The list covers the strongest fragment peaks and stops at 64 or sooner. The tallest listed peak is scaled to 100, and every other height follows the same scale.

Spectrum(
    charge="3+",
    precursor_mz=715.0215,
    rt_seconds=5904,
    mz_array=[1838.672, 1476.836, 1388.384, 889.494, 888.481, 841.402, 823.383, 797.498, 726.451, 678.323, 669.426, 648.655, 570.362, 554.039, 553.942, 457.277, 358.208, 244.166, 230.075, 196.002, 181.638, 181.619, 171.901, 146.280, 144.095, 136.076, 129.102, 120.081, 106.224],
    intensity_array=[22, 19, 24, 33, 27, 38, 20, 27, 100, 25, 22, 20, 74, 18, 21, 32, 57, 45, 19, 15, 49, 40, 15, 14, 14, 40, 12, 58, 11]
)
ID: KDGVFMYFEDNAGVIVNPK [almost certain, 99%]
Mods: none
Monoisotopic mass: 2142.0456 Da
Error: -1.4 ppm
Cleavages seen: 7 of 18
Ion assignments:
* 244.166 = y2
* 358.208 = y3
* 457.277 = y4
* 570.362 = y5
* 669.426 = y6
* 726.451 = y7
* 678.323 = b6
* 129.102 = y1-18
* 823.383 = b7-18
* 230.075 = int(DN)
* 120.081 = immonium F
* 136.076 = immonium Y

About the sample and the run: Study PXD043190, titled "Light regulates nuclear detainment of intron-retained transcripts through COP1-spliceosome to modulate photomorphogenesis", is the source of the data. The sample analysed here came from Arabidopsis thaliana. Recorded for this sample: genotype: DCS3 overexpression (HA tag); treatment: immunoprecipitation bait DCS3 (HA tag). The digesting enzyme was trypsin. Instrument used: Orbitrap Fusion. Fragmentation used: HCD.